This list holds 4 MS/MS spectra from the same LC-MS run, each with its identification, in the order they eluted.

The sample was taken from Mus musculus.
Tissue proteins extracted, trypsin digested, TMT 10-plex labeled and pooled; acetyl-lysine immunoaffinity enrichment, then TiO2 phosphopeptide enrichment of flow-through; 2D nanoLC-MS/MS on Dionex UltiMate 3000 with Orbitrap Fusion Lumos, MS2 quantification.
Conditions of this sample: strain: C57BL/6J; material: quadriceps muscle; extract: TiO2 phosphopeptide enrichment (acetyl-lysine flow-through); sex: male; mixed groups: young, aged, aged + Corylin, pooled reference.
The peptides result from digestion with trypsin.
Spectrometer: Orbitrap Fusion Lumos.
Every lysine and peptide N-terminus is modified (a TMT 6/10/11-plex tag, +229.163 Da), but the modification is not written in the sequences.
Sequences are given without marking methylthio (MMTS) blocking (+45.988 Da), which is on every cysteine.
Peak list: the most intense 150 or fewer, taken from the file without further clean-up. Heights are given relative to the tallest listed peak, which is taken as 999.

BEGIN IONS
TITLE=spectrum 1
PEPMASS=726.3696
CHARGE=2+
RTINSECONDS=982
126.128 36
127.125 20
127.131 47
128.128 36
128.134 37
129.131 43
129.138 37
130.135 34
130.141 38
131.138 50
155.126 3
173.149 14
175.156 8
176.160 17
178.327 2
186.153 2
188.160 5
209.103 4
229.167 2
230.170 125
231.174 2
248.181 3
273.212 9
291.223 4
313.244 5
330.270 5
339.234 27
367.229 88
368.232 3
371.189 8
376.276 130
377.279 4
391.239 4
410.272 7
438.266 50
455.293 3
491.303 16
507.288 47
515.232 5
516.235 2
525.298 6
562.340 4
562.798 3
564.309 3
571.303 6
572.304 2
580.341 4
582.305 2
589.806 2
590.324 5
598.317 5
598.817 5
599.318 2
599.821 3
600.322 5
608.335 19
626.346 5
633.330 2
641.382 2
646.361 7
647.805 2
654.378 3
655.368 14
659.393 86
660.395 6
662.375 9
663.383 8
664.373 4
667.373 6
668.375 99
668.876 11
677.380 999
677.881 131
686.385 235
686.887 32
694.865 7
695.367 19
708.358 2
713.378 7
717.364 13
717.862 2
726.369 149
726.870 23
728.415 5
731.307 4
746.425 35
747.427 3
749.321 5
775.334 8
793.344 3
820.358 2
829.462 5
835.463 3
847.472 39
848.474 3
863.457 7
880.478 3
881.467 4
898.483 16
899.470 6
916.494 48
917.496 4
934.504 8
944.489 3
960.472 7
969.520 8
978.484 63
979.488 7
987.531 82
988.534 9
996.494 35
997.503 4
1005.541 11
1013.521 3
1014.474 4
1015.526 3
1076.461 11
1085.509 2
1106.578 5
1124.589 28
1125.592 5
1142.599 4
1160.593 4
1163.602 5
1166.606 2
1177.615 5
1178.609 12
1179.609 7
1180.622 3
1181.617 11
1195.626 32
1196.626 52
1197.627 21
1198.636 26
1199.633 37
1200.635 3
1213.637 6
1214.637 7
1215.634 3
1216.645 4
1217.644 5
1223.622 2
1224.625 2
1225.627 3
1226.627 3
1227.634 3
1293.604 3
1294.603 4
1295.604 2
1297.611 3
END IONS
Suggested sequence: HAS[+79.9663]TSPADK, probability 0.98
Chemical formula: C53[13C]8H101N14[15N]2O22P; Matched intensity: 72%; From protein: E3 ubiquitin-protein ligase UBR4 (Ubr4, A2AN08); Protein's organism: Mus musculus; Precursor neutral mass: 1450.725 Da; Order taken from the database: none
Ions assigned: 126.128 = tag reporter, 127.125 = tag reporter, 127.131 = tag reporter, 128.128 = tag reporter, 128.134 = tag reporter, 129.131 = tag reporter, 129.138 = tag reporter, 130.135 = tag reporter, 130.141 = tag reporter, 131.138 = tag reporter, 230.170 = tag ion, 231.174 = tag ion isotope, 339.234 = a(1), 367.229 = b(1), 368.232 = b(1) isotope, 376.276 = y(1), 377.279 = y(1) isotope, 410.272 = a(2), 438.266 = b(2), 491.303 = y(2), 507.288 = b(3)-H3PO4, 562.340 = y(3), 608.335 = b(4)-H3PO4, 641.382 = y(4)-H2O, 659.393 = y(4), 660.395 = y(4) isotope, 677.380 = precursor-H3PO4++, 677.881 = precursor-H3PO4++ isotope, 695.367 = b(5)-H3PO4, 717.364 = precursor-H2O++, 717.862 = precursor-H2O++ isotope, 726.369 = precursor++, 726.870 = precursor++ isotope, 728.415 = y(5)-H2O, 746.425 = y(5), 747.427 = y(5) isotope, 775.334 = b(5)-H2O, 793.344 = b(5), 829.462 = y(6)-H2O, 847.472 = y(6), 848.474 = y(6) isotope, 863.457 = b(7)-H3PO4, 916.494 = y(7)-H3PO4, 917.496 = y(7)-H3PO4 isotope, 978.484 = b(8)-H3PO4, 979.488 = b(8)-H3PO4 isotope, 987.531 = y(8)-H3PO4, 988.534 = y(8)-H3PO4 isotope, 1014.474 = y(7), 1076.461 = b(8), 1085.509 = y(8)

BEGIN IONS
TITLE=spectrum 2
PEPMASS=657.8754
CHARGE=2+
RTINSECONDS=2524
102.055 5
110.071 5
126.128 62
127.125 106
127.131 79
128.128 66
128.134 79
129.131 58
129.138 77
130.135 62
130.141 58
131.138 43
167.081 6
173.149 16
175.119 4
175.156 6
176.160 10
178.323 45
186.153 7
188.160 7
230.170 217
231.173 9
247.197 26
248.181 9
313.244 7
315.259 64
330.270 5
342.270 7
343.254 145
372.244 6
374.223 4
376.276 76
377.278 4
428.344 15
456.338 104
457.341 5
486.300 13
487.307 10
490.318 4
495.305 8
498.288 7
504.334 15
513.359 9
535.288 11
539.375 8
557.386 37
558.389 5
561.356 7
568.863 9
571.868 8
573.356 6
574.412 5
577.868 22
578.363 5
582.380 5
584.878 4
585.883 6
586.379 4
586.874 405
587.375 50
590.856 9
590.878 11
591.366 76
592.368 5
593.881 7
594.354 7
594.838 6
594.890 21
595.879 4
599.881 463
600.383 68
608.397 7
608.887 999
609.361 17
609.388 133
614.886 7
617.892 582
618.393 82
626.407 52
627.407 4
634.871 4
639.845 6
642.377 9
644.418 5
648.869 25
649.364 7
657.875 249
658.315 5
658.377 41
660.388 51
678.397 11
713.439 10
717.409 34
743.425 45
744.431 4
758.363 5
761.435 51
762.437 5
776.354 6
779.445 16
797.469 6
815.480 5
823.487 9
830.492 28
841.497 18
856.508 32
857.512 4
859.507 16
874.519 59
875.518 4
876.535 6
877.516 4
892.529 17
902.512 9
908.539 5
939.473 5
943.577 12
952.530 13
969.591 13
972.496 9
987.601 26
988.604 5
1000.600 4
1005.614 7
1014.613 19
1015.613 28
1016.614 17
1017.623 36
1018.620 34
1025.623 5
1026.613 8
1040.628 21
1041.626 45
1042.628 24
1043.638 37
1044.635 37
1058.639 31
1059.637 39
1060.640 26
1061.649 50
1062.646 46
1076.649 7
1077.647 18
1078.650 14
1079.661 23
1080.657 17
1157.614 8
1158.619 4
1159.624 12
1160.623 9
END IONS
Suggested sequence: LLTS[+79.9663]SQK, probability 0.90 / LLT[+79.9663]SSQK, probability 0.05
Positional isomers that this scan does not fully resolve.
Chemical formula: C49[13C]8H102N11[15N]2O19P; Matched intensity: 51%; From protein: Titin (Ttn, A2ASS6); Protein's organism: Mus musculus; Precursor neutral mass: 1313.736 Da; Order taken from the database: none
Ions assigned under the best match: 126.128 = tag reporter, 127.125 = tag reporter, 127.131 = tag reporter, 128.128 = tag reporter, 128.134 = tag reporter, 129.131 = tag reporter, 129.138 = tag reporter, 130.135 = tag reporter, 130.141 = tag reporter, 131.138 = tag reporter, 230.170 = tag ion, 231.173 = tag ion isotope, 315.259 = a(1), 343.254 = b(1), 376.276 = y(1), 377.278 = y(1) isotope, 428.344 = a(2), 456.338 = b(2), 457.341 = b(2) isotope, 504.334 = y(2), 539.375 = b(3)-H2O, 557.386 = b(3), 558.389 = b(3) isotope, 573.356 = y(3)-H2O, 591.366 = y(3), 592.368 = y(3) isotope, 608.887 = precursor-H3PO4++, 609.388 = precursor-H3PO4++ isotope, 626.407 = b(4)-H3PO4, 627.407 = b(4)-H3PO4 isotope, 648.869 = precursor-H2O++, 649.364 = precursor-H2O++ isotope, 657.875 = precursor++, 658.377 = precursor++ isotope, 660.388 = y(4)-H3PO4, 713.439 = b(5)-H3PO4, 758.363 = y(4), 761.435 = y(5)-H3PO4, 762.437 = y(5)-H3PO4 isotope, 841.497 = b(6)-H3PO4, 874.519 = y(6)-H3PO4, 875.518 = y(6)-H3PO4 isotope, 939.473 = b(6), 972.496 = y(6)

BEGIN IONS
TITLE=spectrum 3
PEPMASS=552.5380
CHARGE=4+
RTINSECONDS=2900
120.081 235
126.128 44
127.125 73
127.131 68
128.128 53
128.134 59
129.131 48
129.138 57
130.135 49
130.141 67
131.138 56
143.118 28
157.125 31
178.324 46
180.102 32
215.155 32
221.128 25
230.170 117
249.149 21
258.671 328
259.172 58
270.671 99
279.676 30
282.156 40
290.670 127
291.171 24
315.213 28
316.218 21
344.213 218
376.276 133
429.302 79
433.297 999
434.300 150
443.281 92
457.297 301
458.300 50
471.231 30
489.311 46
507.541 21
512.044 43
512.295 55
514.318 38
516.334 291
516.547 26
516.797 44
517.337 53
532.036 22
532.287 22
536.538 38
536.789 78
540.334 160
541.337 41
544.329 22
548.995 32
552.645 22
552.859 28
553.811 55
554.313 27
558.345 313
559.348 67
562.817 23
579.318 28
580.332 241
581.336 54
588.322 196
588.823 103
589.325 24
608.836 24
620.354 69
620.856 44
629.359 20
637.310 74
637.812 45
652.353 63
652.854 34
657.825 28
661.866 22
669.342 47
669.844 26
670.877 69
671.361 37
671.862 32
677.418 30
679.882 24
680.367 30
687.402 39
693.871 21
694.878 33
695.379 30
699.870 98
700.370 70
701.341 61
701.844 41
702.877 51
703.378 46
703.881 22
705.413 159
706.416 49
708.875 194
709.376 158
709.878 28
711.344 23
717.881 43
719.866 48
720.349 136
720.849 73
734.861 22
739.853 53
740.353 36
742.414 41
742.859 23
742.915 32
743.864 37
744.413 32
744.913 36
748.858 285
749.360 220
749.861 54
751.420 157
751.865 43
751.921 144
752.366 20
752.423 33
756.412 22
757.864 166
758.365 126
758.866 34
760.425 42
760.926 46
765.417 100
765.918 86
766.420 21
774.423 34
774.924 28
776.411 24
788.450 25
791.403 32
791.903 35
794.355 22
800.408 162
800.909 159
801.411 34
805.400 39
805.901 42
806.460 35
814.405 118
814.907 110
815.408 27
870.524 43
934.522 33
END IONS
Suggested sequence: NITFTSGRS[+79.9663]PSGLM[+15.9949]GK, probability 0.98
Chemical formula: C86[13C]8H158N23[15N]2O31PS; Matched intensity: 74%; From protein: Microtubule-associated protein (Map4, A0A0G2JFH2); Protein's organism: Mus musculus; Precursor neutral mass: 2206.123 Da; Order taken from the database: G7-S9, P10-G12
Ions assigned: 120.081 = F immonium, 126.128 = tag reporter, 127.125 = tag reporter, 127.131 = tag reporter, 128.128 = tag reporter, 128.134 = tag reporter, 129.131 = tag reporter, 129.138 = tag reporter, 130.135 = tag reporter, 130.141 = tag reporter, 131.138 = tag reporter, 230.170 = tag ion, 258.671 = y(3)-CH4SO++, 259.172 = y(3)-CH4SO++ isotope, 282.156 = y(3)-NH3++, 290.670 = y(3)++, 291.171 = y(3)++ isotope, 344.213 = b(1), 376.276 = y(1), 429.302 = a(2), 433.297 = y(2), 434.300 = y(2) isotope, 457.297 = b(2), 458.300 = b(2) isotope, 516.334 = y(3)-CH4SO, 517.337 = y(3)-CH4SO isotope, 536.538 = precursor-CH4SO++++, 536.789 = precursor-CH4SO++++ isotope, 540.334 = b(3)-H2O, 541.337 = b(3)-H2O isotope, 558.345 = b(3), 559.348 = b(3) isotope, 580.332 = y(3), 581.336 = y(3) isotope, 588.322 = b(9)-H3PO4++, 588.823 = b(9)-H3PO4++ isotope, 589.325 = b(9)-H3PO4++ 2nd isotope, 608.836 = y(10)-H3PO4++, 637.310 = b(9)++, 637.812 = b(9)++ isotope, 652.353 = y(11)-H3PO4++, 652.854 = y(11)-H3PO4++ isotope, 657.825 = y(10)++, 669.342 = y(11)-CH4SO++, 669.844 = y(11)-CH4SO++ isotope, 677.418 = a(4), 680.367 = b(11)-H3PO4++, 687.402 = b(4)-H2O, 701.341 = y(11)++, 701.844 = y(11)++ isotope, 702.877 = y(12)-H3PO4++, 703.378 = y(12)-H3PO4++ isotope, 703.881 = y(12)-H3PO4++ 2nd isotope, 705.413 = b(4), 706.416 = b(4) isotope, 708.875 = b(12)-H3PO4++, 709.376 = b(12)-H3PO4++ isotope, 709.878 = b(12)-H3PO4++ 2nd isotope, 719.866 = y(12)-CH4SO++, 720.349 = b(11)-H2O++, 720.849 = b(11)-H2O++ isotope, 742.859 = y(12)-H2O++, 748.858 = b(12)-H2O++, 749.360 = b(12)-H2O++ isotope, 749.861 = b(12)-H2O++ 2nd isotope, 751.865 = y(12)++, 752.366 = y(12)++ isotope, 757.864 = b(12)++, 758.365 = b(12)++ isotope, 758.866 = b(12)++ 2nd isotope, 765.417 = b(13)-H3PO4++, 765.918 = b(13)-H3PO4++ isotope, 766.420 = b(13)-H3PO4++ 2nd isotope, 776.411 = y(13)-H3PO4++, 788.450 = b(5)-H2O, 805.400 = b(13)-H2O++, 805.901 = b(13)-H2O++ isotope, 806.460 = b(5), 814.405 = b(13)++, 814.907 = b(13)++ isotope, 815.408 = b(13)++ 2nd isotope, 870.524 = y(7)-CH4SO, 934.522 = y(7)

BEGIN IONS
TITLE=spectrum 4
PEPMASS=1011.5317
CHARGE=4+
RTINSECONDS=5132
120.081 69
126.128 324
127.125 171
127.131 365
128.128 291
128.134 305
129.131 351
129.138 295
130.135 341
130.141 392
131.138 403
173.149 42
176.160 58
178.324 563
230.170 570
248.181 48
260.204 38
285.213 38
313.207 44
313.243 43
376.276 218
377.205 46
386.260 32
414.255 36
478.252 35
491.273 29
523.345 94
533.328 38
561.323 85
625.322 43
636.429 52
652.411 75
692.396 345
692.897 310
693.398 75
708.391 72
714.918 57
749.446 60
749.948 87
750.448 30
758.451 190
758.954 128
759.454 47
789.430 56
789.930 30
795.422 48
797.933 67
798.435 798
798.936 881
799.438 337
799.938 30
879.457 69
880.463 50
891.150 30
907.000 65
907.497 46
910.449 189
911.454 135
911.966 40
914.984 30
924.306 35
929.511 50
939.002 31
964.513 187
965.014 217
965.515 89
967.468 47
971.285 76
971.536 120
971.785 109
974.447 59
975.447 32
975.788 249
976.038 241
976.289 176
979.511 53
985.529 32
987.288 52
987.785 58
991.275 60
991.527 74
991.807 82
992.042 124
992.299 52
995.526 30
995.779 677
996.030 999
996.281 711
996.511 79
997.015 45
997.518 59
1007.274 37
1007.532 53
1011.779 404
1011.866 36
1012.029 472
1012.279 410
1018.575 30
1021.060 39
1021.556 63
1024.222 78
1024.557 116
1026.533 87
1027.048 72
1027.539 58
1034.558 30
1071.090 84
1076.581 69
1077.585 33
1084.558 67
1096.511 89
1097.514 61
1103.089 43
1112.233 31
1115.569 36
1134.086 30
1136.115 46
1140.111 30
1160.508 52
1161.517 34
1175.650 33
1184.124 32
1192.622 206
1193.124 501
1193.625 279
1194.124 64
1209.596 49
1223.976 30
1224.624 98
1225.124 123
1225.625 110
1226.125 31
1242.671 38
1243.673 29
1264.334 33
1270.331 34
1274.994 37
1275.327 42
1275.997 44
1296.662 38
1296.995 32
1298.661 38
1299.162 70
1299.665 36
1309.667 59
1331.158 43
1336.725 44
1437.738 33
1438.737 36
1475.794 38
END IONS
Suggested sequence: M[+15.9949]TFFSDGELVFKDIVEDPDKFY[+79.9663]IFK, probability 0.99
Chemical formula: C177[13C]16H289N32[15N]4O53PS; Matched intensity: 47%; From protein: Sarcalumenin (Srl, Q7TQ48); Protein's organism: Mus musculus; Precursor neutral mass: 4042.098 Da; Order taken from the database: F4-D6, G7-E8, L9-V10, F11-K12, I14-D17, P18-D19
Ions assigned: 120.081 = F immonium, 126.128 = tag reporter, 127.125 = tag reporter, 127.131 = tag reporter, 128.128 = tag reporter, 128.134 = tag reporter, 129.131 = tag reporter, 129.138 = tag reporter, 130.135 = tag reporter, 130.141 = tag reporter, 131.138 = tag reporter, 230.170 = tag ion, 376.276 = y(1), 377.205 = b(1), 414.255 = b(2)-CH4SO, 478.252 = b(2), 523.345 = y(2), 561.323 = b(3)-CH4SO, 625.322 = b(3), 636.429 = y(3), 692.396 = y(6)++, 692.897 = y(6)++ isotope, 693.398 = y(6)++ 2nd isotope, 708.391 = b(4)-CH4SO, 789.430 = y(8)-H2O++, 789.930 = y(8)-H2O++ isotope, 795.422 = b(5)-CH4SO, 798.435 = y(8)++, 798.936 = y(8)++ isotope, 799.438 = y(8)++ 2nd isotope, 799.938 = y(8)++ 3rd isotope, 879.457 = y(4), 880.463 = y(4) isotope, 891.150 = y(15)+++, 910.449 = b(6)-CH4SO, 911.454 = b(6)-CH4SO isotope, 939.002 = b(12)++, 967.468 = b(7)-CH4SO, 974.447 = b(6), 975.447 = b(6) isotope, 995.526 = precursor-CH4SO++++, 996.511 = b(13)++, 997.015 = b(13)++ isotope, 997.518 = b(13)++ 2nd isotope, 1007.274 = precursor-NH3++++, 1007.532 = precursor-NH3++++ isotope, 1026.533 = y(5), 1027.539 = y(5) isotope, 1096.511 = b(8)-CH4SO, 1097.514 = b(8)-CH4SO isotope, 1160.508 = b(8), 1161.517 = b(8) isotope, 1209.596 = b(9)-CH4SO, 1224.624 = b(17)++, 1225.124 = b(17)++ isotope, 1225.625 = b(17)++ 2nd isotope, 1226.125 = b(17)++ 3rd isotope